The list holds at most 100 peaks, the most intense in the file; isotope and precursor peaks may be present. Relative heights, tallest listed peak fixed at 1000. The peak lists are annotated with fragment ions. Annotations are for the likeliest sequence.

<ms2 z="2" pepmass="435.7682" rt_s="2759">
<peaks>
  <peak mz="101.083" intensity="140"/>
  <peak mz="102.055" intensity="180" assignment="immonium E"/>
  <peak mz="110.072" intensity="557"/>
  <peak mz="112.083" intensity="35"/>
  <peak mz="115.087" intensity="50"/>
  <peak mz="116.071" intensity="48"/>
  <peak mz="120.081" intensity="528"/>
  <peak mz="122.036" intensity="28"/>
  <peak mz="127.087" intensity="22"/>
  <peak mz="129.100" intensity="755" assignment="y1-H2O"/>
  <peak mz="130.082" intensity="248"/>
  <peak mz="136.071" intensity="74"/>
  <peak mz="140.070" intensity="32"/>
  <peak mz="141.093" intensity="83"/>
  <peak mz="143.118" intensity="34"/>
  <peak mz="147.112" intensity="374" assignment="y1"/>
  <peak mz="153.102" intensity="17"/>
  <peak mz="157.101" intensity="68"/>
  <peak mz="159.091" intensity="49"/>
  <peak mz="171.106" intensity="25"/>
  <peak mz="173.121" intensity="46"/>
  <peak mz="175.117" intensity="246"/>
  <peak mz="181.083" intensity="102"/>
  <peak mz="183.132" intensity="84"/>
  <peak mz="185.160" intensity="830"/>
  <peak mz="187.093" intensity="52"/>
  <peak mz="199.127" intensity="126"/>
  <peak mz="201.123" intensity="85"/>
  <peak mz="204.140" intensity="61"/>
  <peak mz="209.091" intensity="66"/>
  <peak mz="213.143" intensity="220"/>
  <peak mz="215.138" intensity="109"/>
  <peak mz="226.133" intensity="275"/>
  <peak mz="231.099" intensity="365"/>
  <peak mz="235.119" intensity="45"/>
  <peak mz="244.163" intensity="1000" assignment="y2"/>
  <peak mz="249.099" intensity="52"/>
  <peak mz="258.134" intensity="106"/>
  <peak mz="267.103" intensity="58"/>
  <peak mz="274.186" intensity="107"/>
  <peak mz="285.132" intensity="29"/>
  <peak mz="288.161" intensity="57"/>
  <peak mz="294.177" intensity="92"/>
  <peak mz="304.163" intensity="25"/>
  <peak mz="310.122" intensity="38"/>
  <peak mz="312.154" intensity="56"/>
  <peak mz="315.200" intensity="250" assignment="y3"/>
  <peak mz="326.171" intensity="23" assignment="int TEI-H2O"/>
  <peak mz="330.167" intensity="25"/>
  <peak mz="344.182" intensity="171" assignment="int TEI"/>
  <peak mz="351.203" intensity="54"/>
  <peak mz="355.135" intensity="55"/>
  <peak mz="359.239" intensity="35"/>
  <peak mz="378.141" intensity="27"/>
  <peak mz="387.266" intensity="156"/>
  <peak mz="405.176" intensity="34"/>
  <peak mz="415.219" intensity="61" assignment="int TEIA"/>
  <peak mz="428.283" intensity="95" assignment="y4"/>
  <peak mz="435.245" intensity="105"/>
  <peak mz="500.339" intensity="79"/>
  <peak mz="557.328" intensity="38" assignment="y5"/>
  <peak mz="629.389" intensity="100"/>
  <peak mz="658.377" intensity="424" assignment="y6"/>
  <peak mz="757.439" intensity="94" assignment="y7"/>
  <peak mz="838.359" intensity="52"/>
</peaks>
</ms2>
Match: LVTEIAPK [firm]
Mods: none | Molecular formula: C40H71N9O12 | Theoretical neutral mass: 869.5222 Da | Source protein: Large ribosomal subunit protein bL17 (rplQ, A8FNQ8) | Protein positions: 79-86 | Neutral mass: 869.522 Da | Order not shown by the fragments: none

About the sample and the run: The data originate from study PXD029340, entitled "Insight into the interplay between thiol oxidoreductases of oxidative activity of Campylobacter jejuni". Organism(s): Campylobacter jejuni subsp. jejuni 81116. The enzyme used for digestion was trypsin. For these measurements the instrument was Q Exactive.